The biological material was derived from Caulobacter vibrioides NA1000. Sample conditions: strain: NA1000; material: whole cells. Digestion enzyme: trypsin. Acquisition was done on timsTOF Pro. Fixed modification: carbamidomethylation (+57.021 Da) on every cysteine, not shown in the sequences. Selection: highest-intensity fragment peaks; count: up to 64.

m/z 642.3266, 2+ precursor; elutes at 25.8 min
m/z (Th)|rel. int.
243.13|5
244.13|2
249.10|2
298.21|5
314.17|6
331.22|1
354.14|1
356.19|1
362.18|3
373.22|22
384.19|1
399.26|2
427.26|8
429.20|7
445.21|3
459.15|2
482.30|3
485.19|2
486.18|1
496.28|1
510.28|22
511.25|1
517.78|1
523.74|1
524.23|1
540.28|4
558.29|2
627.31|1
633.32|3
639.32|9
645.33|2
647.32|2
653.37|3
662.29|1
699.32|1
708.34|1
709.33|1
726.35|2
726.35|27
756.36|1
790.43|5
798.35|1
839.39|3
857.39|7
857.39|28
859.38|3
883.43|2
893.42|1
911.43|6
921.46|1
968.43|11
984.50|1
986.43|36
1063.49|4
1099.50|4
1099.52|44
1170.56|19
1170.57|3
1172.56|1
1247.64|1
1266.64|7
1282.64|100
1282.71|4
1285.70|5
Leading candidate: LALEMSEHPTR
Match probability: 99%
Lower-ranked matches: n/a
Modifications: none; Formula: C54H90N16O18S; Theoretical neutral mass: 1282.6340 Da; Matched intensity: 61%; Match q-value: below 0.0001; Source protein: Magnesium and cobalt efflux protein corC-like protein (CCNA_00369, A0A0H3C5Q3); Protein positions: 47-57; Taxon: Caulobacter vibrioides; Order taken from the database: P9-R11
Labelled peaks: int. LE (243.13), b3 (298.21), int. ALE (314.17), int. SEH (354.14), y3-NH3 (356.19), y3 (373.22), a4 (399.26), b4 (427.26), y7++ (429.20), int. ALEM (445.21), y4 (510.28), b5-H2O (540.28), b5 (558.29), b6-H2O (627.31), p-H2O++ (633.32), y5 (639.32), b6 (645.33), y6-H2O (708.34), y6-NH3 (709.33), y6 (726.35), b7-H2O (756.36), y7-H2O (839.39), y7 (857.39), a8 (883.43), b8-H2O (893.42), b8 (911.43), y8-H2O (968.43), y8 (986.43), y9 (1099.52), y10 (1170.56)